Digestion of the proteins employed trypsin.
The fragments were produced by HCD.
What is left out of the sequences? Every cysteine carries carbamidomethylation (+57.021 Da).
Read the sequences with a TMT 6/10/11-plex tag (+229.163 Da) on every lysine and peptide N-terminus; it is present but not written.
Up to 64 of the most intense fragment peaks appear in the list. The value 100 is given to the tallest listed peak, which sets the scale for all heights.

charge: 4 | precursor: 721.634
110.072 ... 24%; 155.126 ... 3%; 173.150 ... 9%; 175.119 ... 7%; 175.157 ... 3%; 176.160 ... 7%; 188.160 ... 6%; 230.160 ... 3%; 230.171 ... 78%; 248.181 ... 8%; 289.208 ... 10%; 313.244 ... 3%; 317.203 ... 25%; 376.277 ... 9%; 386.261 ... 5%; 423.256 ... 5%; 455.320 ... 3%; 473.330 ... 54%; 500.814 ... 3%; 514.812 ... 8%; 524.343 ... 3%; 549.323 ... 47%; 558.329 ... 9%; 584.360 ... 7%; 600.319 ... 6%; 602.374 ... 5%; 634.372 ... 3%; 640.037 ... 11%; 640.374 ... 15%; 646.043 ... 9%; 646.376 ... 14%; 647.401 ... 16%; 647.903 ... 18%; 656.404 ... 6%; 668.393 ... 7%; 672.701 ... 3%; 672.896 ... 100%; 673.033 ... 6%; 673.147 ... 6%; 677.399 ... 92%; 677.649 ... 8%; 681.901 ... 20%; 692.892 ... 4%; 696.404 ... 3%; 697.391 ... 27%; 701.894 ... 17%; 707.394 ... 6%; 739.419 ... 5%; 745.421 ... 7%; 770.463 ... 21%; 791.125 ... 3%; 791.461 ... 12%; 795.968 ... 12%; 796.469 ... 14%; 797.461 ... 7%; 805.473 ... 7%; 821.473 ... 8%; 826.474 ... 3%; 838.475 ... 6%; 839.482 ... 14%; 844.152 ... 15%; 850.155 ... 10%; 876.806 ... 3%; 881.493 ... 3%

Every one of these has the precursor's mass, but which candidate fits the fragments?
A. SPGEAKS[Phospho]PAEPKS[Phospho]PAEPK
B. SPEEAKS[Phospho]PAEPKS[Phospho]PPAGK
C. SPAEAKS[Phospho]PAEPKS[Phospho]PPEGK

A - SPGEAKS[Phospho]PAEPKS[Phospho]PAEPK. Number of matched b and y ions: 7 for A, 2 for B and 2 for C.

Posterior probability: 0.99
Fragment ions: 230.171 = tag ion, 289.208 = a1, 317.203 = b1, 376.277 = y1, 386.261 = a2, 455.320 = y2-H2O, 473.330 = y2, 514.812 = b6 2+, 549.323 = b7-H3PO4 2+, 584.360 = y3-H2O, 600.319 = b4, 602.374 = y3, 647.401 = y8-H3PO4 2+, 647.903 = y8-H3PO4 2+ isotope, 770.463 = y5, 795.968 = y11-H3PO4 2+, 796.469 = y11-H3PO4 2+ isotope, 839.482 = y6-H3PO4